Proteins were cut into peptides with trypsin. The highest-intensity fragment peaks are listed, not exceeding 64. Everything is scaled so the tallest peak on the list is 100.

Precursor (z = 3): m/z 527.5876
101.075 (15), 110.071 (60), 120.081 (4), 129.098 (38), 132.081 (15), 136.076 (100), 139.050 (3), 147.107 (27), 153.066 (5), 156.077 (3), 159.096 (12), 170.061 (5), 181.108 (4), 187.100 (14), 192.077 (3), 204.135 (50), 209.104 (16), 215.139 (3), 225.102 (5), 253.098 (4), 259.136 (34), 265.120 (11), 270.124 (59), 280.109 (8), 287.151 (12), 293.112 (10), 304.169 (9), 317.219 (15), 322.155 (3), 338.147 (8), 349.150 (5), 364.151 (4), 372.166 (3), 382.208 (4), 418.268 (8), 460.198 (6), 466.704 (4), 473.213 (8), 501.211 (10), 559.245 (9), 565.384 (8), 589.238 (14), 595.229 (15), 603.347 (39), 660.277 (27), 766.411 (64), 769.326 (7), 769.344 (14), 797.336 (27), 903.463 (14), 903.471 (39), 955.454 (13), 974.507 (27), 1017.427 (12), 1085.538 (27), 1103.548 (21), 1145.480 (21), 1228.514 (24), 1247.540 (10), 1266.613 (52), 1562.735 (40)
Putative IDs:
1) QWYEAHYGQTLGK (high, 99%)
Modifications: none
Bond coverage: 9 of 12
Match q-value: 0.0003
Measured neutral mass: 1579.741 Da
Order not shown by the fragments: Q1-W2, G8-Q9, G12-K13
Ions assigned:
101.075 15 ?
110.071 60 imm H
120.081 4 ?
129.098 38 ?
132.081 15 ?
136.076 100 imm Y
139.050 3 ?
147.107 27 ?
153.066 5 ?
156.077 3 ?
159.096 12 ?
170.061 5 ?
181.108 4 int AH-28
187.100 14 ?
192.077 3 ?
204.135 50 y2
209.104 16 int AH
215.139 3 int TL
225.102 5 ?
253.098 4 ?
259.136 34 ?
265.120 11 int YE-28
270.124 59 ?
280.109 8 ?
287.151 12 a2
293.112 10 int YE
304.169 9 ?
317.219 15 y3
322.155 3 ?
338.147 8 int EAH
349.150 5 int YGQ
364.151 4 int YEA
372.166 3 int AHY
382.208 4 ?
418.268 8 y4
460.198 6 b3-18
466.704 4 ?
473.213 8 ?
501.211 10 int YEAH
559.245 9 ?
565.384 8 ?
589.238 14 b4-18
595.229 15 ?
603.347 39 y6
660.277 27 b5-18
766.411 64 y7
769.326 7 ?
769.344 14 ?
797.336 27 b6-18
903.463 14 ?
903.471 39 y8
955.454 13 ?
974.507 27 y9
1017.427 12 b8-18
1085.538 27 y10-18
1103.548 21 y10
1145.480 21 b9-18
1228.514 24 ?
1247.540 10 ?
1266.613 52 y11
1562.735 40 ?